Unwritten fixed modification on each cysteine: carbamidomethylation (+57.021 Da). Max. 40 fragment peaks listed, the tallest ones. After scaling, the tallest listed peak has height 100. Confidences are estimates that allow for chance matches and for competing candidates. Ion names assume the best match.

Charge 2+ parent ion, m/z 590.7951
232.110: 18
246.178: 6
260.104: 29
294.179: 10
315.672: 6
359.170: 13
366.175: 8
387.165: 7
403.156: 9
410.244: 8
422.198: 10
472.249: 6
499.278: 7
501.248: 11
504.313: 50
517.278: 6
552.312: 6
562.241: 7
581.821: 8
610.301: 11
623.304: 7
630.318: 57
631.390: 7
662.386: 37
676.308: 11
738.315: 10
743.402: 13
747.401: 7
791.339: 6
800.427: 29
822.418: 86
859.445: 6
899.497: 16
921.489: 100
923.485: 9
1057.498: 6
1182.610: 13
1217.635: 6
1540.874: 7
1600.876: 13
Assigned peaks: 294.179 is y2 | 504.313 is y4 | 662.386 is y6 | 822.418 is y7 | 921.489 is y8 | 260.104 is b2 | 359.170 is b3 | 232.110 is a2
Proposed peptides:
* CVVCGTPLFK, probability 0.99
Mods: only the fixed ones; Molecular formula: C52H85N13O14S2; Monoisotopic mass: 1179.5780 Da; Share of listed intensity explained: 50%; Backbone bonds with an ion: 5 of 9; Protein's organism: Mus musculus; Observed mass: 1179.576 Da; Residues whose order the peaks leave open: C1-V2, G5-T6, P7-L8, F9-K10

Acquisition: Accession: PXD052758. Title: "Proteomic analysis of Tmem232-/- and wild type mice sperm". Species sampled: Mus musculus. Experimental condition: material: sperm from caudal epididymis; time: 8 weeks old; multiplexed genotypes: Tmem232 knockout and wild type. The digestion used trypsin. Measured on timsTOF Pro. Multiply charged fragments may be listed at their singly charged m/z, since the data were charge-deconvoluted.